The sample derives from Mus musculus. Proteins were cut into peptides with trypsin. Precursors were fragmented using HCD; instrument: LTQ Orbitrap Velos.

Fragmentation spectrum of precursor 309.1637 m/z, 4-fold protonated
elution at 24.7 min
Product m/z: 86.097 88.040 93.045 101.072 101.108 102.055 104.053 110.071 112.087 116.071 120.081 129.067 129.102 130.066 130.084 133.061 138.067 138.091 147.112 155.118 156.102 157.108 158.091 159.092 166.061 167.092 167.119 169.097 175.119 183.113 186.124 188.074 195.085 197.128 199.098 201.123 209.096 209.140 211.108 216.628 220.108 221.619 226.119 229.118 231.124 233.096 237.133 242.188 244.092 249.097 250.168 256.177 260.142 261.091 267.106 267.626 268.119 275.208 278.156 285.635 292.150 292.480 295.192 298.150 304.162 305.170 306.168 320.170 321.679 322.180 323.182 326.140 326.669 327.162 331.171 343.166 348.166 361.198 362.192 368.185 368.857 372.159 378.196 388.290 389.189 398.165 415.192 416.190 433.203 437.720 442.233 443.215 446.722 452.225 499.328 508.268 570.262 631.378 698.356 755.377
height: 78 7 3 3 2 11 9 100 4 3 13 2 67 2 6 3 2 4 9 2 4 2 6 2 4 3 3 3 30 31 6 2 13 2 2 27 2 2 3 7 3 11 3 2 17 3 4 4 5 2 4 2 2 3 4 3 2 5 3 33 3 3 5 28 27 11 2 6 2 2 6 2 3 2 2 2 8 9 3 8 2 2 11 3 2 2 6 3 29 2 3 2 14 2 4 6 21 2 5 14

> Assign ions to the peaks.
86.097 immonium L/I, 101.108 immonium K, 102.055 immonium E, 110.071 immonium H, 112.087 immonium R-NH3, 157.108 y1-H2O, 158.091 y1-NH3, 167.092 int. HG-CO, 175.119 y1, 186.124 int. GK, 195.085 int. HG, 201.123 int. EV-CO, 209.140 int. VH-CO, 211.108 int. EV-H2O, 229.118 int. EV, 237.133 int. VH, 249.097 int. HE-H2O, 267.106 int. HE, 285.635 y4(2+), 298.150 y7(3+), 304.162 y2, 323.182 int. HGK, 331.171 y8(3+), 378.196 y6(2+), 415.192 y3-H2O, 433.203 y3, 437.720 y7-H2O(2+), 446.722 y7(2+), 452.225 int. GKHE, 570.262 y4, 698.356 y5, 755.377 y6

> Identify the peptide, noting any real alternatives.
IEVHGKHEER
ID confidence: 0.99

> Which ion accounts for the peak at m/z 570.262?
The peak at m/z 570.262 is assigned to y4, which represents the last 4 residues (HEER), charge 1+.

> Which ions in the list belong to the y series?
y1, y2, y3, y4, y5, y6, y7 and y8.